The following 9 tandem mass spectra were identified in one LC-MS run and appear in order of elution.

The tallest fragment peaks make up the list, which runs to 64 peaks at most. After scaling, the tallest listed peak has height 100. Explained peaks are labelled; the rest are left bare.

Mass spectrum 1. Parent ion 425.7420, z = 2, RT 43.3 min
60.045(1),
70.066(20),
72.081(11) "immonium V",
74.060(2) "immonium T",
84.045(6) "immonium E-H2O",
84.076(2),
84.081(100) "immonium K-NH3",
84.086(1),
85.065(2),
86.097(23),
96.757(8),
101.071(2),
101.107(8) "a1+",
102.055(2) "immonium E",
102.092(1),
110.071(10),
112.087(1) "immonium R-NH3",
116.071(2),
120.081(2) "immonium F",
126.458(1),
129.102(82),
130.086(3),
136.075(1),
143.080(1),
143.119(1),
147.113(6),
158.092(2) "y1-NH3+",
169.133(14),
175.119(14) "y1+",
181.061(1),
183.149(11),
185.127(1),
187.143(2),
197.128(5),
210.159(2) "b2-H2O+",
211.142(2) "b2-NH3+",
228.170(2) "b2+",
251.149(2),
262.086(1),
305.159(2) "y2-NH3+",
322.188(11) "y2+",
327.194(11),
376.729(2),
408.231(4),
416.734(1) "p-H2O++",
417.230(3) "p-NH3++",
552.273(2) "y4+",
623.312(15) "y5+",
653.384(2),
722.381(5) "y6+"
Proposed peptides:
1) KVATEFR: 99%
PTMs: none
Elemental formula: C38H63N11O11
Precursor error: -1.6 ppm
Measured neutral mass: 849.469 Da

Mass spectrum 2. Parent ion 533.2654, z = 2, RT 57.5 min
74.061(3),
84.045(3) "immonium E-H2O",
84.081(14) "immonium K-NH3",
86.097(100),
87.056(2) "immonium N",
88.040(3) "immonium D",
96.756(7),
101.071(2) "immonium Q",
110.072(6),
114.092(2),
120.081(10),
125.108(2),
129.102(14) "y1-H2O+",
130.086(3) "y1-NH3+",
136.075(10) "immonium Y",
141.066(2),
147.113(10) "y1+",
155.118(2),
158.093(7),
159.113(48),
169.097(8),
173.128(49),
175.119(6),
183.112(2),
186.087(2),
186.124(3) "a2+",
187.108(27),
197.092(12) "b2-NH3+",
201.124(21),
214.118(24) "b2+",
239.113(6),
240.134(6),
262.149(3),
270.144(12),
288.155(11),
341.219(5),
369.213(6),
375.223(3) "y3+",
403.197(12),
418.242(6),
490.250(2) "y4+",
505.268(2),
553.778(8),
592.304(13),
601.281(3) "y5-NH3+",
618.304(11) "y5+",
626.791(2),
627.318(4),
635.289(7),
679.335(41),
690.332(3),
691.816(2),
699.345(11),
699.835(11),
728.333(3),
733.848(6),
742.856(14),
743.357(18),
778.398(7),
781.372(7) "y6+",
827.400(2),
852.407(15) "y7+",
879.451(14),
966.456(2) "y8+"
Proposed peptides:
1) VNAYQDVEK: 99%
PTMs: none
Elemental formula: C46H72N12O17
Precursor error: +2.3 ppm
Measured neutral mass: 1064.516 Da
Apparently also in the isolation window: SVTVSSSGVSR, 2+, precursor 533.28. Ions: 175.12 [y1+], 187.11 [b2+], 262.15 [y2+], 288.16 [b3+], 418.24 [y4+], 505.27 [y5+], 592.30 [y6+], 679.34 [y7+], 879.45 [y9+]

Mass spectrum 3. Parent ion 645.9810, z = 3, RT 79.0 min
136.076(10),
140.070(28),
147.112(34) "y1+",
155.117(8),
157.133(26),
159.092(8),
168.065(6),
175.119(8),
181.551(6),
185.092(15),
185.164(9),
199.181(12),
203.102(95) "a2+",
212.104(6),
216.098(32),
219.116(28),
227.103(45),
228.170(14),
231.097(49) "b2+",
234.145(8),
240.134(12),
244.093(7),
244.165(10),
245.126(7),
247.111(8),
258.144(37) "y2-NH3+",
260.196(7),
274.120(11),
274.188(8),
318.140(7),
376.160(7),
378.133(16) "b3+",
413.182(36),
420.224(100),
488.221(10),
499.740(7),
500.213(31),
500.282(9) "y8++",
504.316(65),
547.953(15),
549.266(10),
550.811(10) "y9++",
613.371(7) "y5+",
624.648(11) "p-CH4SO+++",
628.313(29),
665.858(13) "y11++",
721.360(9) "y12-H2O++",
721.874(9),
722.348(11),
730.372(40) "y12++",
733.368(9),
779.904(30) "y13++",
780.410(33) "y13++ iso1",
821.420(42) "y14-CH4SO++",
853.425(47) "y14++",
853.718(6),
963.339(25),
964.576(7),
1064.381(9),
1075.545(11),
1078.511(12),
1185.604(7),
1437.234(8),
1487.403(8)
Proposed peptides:
1) TEM(+15.99)VETETERTPLQQK: 99%
PTMs: oxidation on M3
Elemental formula: C79H134N22O32S
Precursor error: -2.2 ppm
Measured neutral mass: 1934.921 Da

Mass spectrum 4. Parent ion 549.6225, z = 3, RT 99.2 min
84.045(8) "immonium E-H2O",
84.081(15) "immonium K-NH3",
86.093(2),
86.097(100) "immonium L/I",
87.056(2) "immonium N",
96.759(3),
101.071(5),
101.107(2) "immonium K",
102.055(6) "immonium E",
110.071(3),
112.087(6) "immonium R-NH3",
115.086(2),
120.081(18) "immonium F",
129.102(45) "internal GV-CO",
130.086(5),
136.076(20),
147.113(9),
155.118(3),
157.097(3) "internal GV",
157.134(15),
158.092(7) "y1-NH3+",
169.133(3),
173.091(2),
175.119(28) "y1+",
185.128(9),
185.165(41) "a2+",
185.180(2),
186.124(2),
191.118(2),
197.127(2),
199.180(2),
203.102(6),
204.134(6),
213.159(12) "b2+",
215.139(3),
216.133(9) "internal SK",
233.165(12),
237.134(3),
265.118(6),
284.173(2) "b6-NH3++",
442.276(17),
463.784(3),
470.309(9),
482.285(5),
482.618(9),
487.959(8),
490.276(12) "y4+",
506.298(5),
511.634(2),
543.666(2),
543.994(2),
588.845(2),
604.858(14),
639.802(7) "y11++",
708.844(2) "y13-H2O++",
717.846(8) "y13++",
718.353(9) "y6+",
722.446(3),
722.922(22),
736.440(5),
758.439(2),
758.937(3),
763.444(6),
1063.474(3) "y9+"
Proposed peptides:
1) VIGVSKDTENNPAFR: 90%
PTMs: none
Elemental formula: C71H115N21O24
Precursor error: +2.0 ppm
Measured neutral mass: 1645.846 Da

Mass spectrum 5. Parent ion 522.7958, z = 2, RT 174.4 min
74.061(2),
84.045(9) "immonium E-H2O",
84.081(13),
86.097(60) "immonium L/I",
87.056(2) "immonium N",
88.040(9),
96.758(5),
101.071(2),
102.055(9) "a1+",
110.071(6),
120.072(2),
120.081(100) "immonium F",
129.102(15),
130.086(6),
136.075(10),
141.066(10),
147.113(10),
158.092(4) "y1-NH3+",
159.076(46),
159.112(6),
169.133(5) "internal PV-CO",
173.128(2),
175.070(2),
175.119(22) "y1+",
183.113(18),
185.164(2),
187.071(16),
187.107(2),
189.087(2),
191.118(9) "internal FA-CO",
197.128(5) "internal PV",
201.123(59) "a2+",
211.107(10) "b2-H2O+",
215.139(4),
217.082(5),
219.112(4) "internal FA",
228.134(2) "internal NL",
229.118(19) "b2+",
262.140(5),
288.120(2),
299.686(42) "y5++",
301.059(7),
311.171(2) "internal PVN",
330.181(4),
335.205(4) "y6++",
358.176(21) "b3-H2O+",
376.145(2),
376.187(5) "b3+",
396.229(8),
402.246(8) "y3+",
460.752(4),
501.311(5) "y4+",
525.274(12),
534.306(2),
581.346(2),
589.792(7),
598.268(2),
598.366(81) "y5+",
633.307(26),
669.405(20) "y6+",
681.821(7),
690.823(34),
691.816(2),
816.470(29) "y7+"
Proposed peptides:
1) EVFAPVNLR: 99%
PTMs: none
Elemental formula: C48H77N13O13
Precursor error: +0.6 ppm
Measured neutral mass: 1043.577 Da

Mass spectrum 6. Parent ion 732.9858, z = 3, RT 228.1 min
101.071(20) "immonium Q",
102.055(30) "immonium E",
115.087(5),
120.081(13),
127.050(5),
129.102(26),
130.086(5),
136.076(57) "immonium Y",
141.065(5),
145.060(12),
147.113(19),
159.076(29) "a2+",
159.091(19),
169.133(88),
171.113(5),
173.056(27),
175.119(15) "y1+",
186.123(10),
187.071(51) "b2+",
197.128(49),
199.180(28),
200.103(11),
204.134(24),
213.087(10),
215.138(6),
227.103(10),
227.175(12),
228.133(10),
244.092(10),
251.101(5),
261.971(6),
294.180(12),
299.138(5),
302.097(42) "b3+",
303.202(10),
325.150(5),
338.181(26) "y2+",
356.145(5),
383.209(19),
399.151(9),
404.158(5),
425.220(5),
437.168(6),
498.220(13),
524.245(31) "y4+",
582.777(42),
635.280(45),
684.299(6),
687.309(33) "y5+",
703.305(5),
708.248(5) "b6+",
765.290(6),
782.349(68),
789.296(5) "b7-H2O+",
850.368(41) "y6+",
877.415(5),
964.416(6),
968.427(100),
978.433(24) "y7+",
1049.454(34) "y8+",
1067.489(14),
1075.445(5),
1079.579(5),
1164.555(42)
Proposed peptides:
1) ADDYDQVQNVAQYYGEYR: 99%
PTMs: none
Elemental formula: C96H133N25O35
Precursor error: -1.8 ppm
Measured neutral mass: 2195.936 Da
Apparently also in the isolation window: DGEPVWFGC(+57.02)DVGK, 2+, precursor 733.32. Ions: 147.11 [y1+], 173.06 [b2+], 204.13 [y2+], 303.20 [y3+], 399.15 [b4+], 498.22 [b5+], 635.28 [y6+], 684.30 [b6+], 782.35 [y7+], 968.43 [y8+], 1067.49 [y9+], 1164.56 [y10+]

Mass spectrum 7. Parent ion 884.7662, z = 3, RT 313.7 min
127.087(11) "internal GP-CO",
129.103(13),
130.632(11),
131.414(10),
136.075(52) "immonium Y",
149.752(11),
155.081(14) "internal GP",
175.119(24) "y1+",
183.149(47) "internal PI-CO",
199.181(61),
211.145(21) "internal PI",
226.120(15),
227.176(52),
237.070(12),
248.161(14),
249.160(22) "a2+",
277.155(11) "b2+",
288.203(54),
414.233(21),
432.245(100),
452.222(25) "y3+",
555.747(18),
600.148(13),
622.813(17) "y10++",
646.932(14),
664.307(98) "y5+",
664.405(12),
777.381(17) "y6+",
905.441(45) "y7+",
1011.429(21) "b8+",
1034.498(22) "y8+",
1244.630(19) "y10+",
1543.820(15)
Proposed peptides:
1) YIYDQC(+57.02)PAVAAVGPIEQLPDYNR: 90%
PTMs: carbamidomethylation on C6
Elemental formula: C119H178N30O37S
Precursor error: +2.9 ppm
Measured neutral mass: 2651.277 Da

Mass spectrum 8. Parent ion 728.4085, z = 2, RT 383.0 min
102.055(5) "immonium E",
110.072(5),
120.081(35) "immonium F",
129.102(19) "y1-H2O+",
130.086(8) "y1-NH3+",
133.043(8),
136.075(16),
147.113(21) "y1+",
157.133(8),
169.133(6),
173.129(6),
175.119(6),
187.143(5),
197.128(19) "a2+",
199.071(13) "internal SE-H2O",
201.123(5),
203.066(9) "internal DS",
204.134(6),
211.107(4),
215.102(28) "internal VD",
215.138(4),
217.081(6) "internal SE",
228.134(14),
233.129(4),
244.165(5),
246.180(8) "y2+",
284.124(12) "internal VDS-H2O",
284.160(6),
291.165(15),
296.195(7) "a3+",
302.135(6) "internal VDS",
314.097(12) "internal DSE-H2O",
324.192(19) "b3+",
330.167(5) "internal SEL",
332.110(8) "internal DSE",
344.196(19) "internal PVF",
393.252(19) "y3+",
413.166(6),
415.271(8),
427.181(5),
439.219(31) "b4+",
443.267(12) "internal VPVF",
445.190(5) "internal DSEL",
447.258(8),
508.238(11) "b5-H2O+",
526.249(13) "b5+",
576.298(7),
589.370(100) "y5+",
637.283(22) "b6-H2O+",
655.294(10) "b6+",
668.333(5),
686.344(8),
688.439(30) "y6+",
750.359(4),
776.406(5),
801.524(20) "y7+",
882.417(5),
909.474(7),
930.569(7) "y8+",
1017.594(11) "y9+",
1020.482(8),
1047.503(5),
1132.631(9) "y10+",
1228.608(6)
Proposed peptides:
1) (-17.03)-QIVDSELVPVFVK: 99%
PTMs: cyclisation to pyroglutamate on the N-terminus
Elemental formula: C69H110N14O20
Precursor error: +0.3 ppm
Measured neutral mass: 1454.802 Da
Apparently also in the isolation window: QGAQTSIFC(+57.02)AVDESLEGVSGK, 3+, precursor 728.35. Ions: 204.13 [y2+], 291.17 [y3+], 447.26 [y5+], 576.30 [y6+], 686.34 [b7+], 1020.48 [y10+]

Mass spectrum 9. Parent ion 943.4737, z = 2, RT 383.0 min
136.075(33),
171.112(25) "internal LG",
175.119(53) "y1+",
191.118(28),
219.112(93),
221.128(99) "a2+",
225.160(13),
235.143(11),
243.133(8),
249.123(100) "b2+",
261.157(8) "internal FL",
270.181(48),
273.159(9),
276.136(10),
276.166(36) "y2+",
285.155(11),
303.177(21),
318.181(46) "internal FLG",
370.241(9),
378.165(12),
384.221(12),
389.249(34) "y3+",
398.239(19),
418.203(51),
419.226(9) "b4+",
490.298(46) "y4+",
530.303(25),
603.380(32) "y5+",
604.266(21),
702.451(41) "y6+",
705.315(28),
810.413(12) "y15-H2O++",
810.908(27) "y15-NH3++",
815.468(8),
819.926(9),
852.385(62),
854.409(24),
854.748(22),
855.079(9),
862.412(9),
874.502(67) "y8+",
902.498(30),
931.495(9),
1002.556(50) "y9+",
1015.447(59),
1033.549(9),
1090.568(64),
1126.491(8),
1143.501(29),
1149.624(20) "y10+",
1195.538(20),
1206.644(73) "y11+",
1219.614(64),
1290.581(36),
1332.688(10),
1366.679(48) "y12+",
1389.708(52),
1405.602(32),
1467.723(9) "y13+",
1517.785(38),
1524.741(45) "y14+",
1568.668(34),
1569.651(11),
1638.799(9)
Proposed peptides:
1) TFLGTC(+57.02)GFQGDVLTLTR: 99%
PTMs: carbamidomethylation on C6
Elemental formula: C83H132N22O26S
Precursor error: -4.0 ppm
Measured neutral mass: 1884.933 Da

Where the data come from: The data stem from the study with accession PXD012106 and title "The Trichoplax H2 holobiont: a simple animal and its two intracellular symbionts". Species sampled: Trichoplax sp. H2. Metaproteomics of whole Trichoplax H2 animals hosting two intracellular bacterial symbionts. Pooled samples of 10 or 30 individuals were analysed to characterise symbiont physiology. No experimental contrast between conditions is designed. The sample: material: whole animals. Digested with trypsin. Instrument: Q Exactive; fragmentation: HCD.